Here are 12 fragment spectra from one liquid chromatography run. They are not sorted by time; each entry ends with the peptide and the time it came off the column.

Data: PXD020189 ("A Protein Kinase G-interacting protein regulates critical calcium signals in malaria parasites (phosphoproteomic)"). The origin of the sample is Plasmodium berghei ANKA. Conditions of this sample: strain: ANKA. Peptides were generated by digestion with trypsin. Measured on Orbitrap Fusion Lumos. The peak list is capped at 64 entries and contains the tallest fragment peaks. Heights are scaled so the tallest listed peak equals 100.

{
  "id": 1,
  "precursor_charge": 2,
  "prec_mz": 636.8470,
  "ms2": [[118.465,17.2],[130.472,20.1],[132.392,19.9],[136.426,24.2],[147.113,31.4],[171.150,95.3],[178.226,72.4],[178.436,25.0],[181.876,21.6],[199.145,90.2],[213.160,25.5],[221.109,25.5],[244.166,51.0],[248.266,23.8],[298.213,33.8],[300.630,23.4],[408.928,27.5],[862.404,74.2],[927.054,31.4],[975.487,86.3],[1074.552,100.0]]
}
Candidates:
  VVVIEQMETPK	99%
Explained peaks: 147.113 y1, 171.150 a2, 199.145 b2, 213.160 internal VI, 244.166 y2, 298.213 b3, 862.404 y7, 975.487 y8, 1074.552 y9
Eluted at 50.3 min

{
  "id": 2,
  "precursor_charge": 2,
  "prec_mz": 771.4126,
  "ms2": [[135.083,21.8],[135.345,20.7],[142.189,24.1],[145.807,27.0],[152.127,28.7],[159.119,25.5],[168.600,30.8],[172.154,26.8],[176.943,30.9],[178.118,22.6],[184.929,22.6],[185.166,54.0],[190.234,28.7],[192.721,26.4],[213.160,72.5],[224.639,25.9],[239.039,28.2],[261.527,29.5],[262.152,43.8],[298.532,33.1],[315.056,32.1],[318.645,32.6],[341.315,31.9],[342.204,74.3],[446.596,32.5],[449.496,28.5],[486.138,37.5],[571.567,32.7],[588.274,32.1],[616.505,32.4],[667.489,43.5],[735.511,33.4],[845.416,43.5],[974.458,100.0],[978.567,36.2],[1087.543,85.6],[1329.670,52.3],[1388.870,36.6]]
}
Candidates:
  IVEIIEGLSNPDSR	99%
Explained peaks: 185.166 a2, 213.160 b2, 262.152 y2, 342.204 b3, 588.274 y5, 845.416 y8, 974.458 y9, 1087.543 y10, 1329.670 y12
Eluted at 62.0 min

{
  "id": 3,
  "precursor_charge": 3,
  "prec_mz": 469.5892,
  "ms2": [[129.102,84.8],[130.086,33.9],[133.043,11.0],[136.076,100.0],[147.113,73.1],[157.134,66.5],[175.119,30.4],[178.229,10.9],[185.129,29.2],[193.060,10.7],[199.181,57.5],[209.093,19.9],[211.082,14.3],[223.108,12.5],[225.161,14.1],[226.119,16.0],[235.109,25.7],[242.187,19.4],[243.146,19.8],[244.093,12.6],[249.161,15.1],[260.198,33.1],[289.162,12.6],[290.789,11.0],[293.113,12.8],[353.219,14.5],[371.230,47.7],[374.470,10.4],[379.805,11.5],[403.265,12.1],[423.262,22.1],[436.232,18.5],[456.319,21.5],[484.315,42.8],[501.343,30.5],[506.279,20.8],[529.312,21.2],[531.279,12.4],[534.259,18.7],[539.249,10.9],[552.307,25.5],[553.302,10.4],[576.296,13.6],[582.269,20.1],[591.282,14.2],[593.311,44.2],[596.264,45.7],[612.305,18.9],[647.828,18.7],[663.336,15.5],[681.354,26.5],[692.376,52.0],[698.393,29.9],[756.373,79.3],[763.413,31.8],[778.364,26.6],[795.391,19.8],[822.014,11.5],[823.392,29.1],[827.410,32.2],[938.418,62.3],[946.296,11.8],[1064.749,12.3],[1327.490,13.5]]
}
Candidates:
  KLEIQNEEYIK	99%
Explained peaks: 129.102 y1-H2O, 130.086 y1-NH3, 136.076 immonium Y, 147.113 y1, 225.161 b2-NH3, 242.187 b2, 260.198 y2, 353.219 b3-H2O, 371.230 b3, 423.262 y3, 456.319 a4, 484.315 b4, 552.307 y4, 663.336 y5-H2O, 681.354 y5, 778.364 y6-NH3, 795.391 y6
Probable co-eluting peptide: LLNKDNIC(cam)FNR/3 at m/z 469.58, with 175.119 y1, 289.162 y2, 436.232 y3, 596.264 y4, 823.392 y6, 938.418 y7
Eluted at 42.9 min

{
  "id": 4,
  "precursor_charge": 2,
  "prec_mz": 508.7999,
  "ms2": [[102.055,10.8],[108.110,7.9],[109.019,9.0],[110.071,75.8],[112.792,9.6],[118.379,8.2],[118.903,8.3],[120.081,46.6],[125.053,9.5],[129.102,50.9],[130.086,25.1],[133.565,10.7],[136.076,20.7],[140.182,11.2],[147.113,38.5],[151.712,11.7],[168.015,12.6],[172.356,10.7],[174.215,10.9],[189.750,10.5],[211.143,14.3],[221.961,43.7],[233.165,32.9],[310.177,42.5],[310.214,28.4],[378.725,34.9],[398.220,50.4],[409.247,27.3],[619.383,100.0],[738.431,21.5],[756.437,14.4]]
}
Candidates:
  IFHPIVYK	99%
Explained peaks: 110.071 immonium H, 120.081 immonium F, 129.102 y1-H2O, 130.086 y1-NH3, 136.076 immonium Y, 147.113 y1, 211.143 internal PI, 233.165 a2, 310.177 y2, 310.214 internal PIV, 378.725 y6++, 398.220 b3, 409.247 y3, 619.383 y5, 756.437 y6
Eluted at 43.7 min

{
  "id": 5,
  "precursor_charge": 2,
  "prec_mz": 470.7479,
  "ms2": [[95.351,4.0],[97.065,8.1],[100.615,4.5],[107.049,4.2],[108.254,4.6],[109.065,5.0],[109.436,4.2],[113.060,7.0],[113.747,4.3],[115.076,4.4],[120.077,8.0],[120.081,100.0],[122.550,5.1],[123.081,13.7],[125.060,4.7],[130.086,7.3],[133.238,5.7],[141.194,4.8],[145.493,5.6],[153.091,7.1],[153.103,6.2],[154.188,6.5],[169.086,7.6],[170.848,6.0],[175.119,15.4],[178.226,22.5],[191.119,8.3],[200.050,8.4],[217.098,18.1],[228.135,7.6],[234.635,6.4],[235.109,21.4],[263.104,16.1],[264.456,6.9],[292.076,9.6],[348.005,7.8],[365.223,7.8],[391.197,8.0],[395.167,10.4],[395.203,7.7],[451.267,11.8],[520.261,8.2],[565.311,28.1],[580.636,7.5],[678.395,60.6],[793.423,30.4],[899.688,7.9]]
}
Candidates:
  FDLNYLR	99%
Explained peaks: 120.081 immonium F, 175.119 y1, 228.135 internal LN, 235.109 a2, 263.104 b2, 391.197 internal LNY, 451.267 y3, 565.311 y4, 678.395 y5, 793.423 y6
Eluted at 59.2 min

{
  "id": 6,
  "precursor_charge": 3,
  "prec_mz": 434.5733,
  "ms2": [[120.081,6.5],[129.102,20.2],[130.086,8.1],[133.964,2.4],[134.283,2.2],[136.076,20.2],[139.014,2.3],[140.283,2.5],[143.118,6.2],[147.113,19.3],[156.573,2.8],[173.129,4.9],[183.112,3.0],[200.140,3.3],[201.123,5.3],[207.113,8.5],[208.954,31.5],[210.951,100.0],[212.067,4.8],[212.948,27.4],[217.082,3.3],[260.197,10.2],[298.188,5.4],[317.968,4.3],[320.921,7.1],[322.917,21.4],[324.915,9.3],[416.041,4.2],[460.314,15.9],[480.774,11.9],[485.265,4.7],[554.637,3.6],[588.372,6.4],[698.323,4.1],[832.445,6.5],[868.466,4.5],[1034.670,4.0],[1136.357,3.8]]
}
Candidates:
  NNIKDEGASLIK	99%
Explained peaks: 129.102 y1-H2O, 130.086 y1-NH3, 147.113 y1, 212.067 b2-NH3, 260.197 y2, 460.314 y4, 480.774 y9++, 588.372 y6, 832.445 y8
Eluted at 39.6 min

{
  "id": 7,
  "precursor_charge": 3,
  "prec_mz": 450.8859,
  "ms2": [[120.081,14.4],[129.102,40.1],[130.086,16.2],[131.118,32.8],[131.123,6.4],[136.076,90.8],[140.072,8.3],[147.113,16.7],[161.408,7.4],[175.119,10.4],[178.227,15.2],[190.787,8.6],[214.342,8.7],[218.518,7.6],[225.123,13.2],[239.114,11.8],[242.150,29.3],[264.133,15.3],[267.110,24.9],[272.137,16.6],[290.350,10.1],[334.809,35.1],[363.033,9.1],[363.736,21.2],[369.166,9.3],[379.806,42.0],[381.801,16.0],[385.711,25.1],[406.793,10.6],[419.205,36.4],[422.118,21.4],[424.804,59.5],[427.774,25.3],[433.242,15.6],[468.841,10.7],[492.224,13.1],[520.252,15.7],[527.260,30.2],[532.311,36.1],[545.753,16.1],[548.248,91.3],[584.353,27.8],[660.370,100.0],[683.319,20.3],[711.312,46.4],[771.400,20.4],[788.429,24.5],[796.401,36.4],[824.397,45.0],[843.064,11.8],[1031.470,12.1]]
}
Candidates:
  RDFEYLHENK	99%
Explained peaks: 120.081 immonium F, 129.102 y1-H2O, 130.086 y1-NH3, 136.076 immonium Y, 147.113 y1, 264.133 y4++, 272.137 b2, 419.205 b3, 520.252 a4, 527.260 y4, 545.753 b8++, 548.248 b4, 683.319 a5, 711.312 b5, 796.401 a6, 824.397 b6
Eluted at 33.4 min

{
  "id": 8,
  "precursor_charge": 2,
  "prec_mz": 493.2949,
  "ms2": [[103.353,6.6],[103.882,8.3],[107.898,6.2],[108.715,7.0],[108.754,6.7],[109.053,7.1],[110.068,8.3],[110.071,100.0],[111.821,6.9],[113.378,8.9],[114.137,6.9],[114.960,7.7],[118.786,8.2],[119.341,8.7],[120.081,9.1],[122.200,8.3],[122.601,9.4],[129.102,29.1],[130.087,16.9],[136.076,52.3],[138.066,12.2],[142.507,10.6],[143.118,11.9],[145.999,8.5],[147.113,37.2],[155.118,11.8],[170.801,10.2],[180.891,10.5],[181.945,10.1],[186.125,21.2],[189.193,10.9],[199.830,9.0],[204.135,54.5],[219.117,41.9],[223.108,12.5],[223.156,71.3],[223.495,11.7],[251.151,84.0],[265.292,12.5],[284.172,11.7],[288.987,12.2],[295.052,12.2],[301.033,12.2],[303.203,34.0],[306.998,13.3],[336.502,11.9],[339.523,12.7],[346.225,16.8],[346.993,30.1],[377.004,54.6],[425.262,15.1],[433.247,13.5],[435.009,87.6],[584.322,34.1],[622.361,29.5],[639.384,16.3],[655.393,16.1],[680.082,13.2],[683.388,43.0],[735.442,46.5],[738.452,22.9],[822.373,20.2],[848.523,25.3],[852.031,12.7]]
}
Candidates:
  HLLGYVVGK	99%
Explained peaks: 110.071 immonium H, 129.102 y1-H2O, 130.087 y1-NH3, 136.076 immonium Y, 147.113 y1, 186.125 y2-H2O, 204.135 y2, 223.156 a2, 251.151 b2, 303.203 y3, 346.225 b3-H2O, 433.247 internal LGYV, 584.322 b5, 622.361 y6, 655.393 a6, 683.388 b6, 735.442 y7, 848.523 y8
Eluted at 44.8 min

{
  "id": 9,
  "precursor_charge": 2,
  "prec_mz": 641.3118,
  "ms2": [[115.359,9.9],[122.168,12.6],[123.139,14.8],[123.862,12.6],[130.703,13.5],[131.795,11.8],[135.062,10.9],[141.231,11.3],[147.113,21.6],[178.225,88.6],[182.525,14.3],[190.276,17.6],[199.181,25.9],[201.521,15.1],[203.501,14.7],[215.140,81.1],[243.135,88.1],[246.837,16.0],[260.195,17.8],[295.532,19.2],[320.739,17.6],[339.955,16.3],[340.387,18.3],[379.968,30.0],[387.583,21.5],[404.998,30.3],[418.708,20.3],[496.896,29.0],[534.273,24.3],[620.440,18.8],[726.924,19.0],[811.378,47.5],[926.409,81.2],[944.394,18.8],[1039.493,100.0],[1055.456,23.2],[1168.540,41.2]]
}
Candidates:
  IELDNYNC(cam)IK	99%
Explained peaks: 147.113 y1, 215.140 a2, 243.135 b2, 260.195 y2, 534.273 y4, 811.378 y6, 926.409 y7, 1039.493 y8, 1168.540 y9
Eluted at 48.8 min

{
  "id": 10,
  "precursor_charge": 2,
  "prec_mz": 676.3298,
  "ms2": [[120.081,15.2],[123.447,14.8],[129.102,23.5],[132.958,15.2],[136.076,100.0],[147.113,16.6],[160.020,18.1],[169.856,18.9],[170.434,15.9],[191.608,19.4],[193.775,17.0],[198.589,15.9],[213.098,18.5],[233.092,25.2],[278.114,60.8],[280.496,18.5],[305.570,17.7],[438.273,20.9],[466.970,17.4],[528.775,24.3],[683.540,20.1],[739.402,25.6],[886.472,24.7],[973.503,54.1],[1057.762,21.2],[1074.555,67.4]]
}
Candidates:
  YNTSFSDVYKK	99%
Explained peaks: 120.081 immonium F, 129.102 y1-H2O, 136.076 immonium Y, 147.113 y1, 278.114 b2, 438.273 y3, 528.775 y9-H2O++, 739.402 y6, 886.472 y7, 973.503 y8, 1074.555 y9
Eluted at 40.0 min

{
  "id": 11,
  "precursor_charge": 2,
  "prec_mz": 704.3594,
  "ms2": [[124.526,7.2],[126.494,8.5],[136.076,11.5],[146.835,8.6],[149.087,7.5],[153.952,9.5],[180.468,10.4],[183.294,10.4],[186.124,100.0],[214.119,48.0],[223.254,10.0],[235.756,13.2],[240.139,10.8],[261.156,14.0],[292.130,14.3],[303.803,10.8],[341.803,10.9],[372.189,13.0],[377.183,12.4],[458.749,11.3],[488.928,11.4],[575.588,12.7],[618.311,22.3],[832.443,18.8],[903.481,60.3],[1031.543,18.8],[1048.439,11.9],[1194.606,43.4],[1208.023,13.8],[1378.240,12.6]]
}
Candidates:
  NVYQATIEVENK	99%
Explained peaks: 136.076 immonium Y, 186.124 a2, 214.119 b2, 261.156 y2, 292.130 internal YQ, 372.189 y3-H2O, 377.183 b3, 618.311 y5, 832.443 y7, 903.481 y8, 1031.543 y9, 1194.606 y10
Eluted at 45.2 min

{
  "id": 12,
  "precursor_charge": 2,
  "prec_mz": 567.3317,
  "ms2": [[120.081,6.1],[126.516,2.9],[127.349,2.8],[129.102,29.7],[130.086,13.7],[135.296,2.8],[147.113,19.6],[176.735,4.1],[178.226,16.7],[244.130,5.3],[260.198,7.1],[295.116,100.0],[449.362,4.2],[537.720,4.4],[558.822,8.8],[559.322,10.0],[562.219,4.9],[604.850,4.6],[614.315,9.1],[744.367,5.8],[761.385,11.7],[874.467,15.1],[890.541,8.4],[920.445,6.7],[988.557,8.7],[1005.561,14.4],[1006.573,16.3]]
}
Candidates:
  KDEQLFLIK	99%
Explained peaks: 120.081 immonium F, 129.102 y1-H2O, 130.086 y1-NH3, 147.113 y1, 244.130 b2, 260.198 y2, 558.822 precursor-NH3++, 559.322 precursor-NH3++ isotope, 614.315 b5, 761.385 b6, 874.467 b7, 890.541 y7, 1005.561 y8, 1006.573 y8 isotope
Eluted at 51.9 min